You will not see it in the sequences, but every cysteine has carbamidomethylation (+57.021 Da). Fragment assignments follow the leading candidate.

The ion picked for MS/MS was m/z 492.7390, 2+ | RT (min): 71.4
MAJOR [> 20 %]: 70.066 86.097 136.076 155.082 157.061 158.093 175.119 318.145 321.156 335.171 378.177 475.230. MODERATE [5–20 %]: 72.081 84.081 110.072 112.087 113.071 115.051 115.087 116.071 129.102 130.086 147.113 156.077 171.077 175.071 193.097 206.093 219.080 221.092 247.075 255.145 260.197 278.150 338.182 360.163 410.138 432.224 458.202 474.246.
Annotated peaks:
- 147.11: y1 +K
- 260.20: y2 +I
- 129.10: y1-H2O
- 130.09: y1-NH3
- 175.07: a2
- 84.08: immonium K-NH3
- 86.10: immonium L/I
- 136.08: immonium Y
ID: SDYMDIIK (fairly high, 90%)
PTMs: none; Precursor mass error: +0.1 ppm; Intensity explained: 22%; Backbone bonds with an ion: 2 of 7; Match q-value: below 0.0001; Observed mass: 983.463 Da; Residues the ladder does not order: S1-I6

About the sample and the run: Sample source (organism): Staphylococcus aureus. Cells were lysed with lysostaphin and deoxycholate, reduced with TCEP, alkylated with chloroacetamide, precipitated with chloroform-methanol, digested with trypsin and desalted on C18. Analysis was by nanoLC reversed-phase C18 on a Q Exactive HF-X with nano-ESI. Conditions of this sample: strain: SA191REV (sequence type 239); material: cells; medium: LB. The protein sample was treated with trypsin for digestion.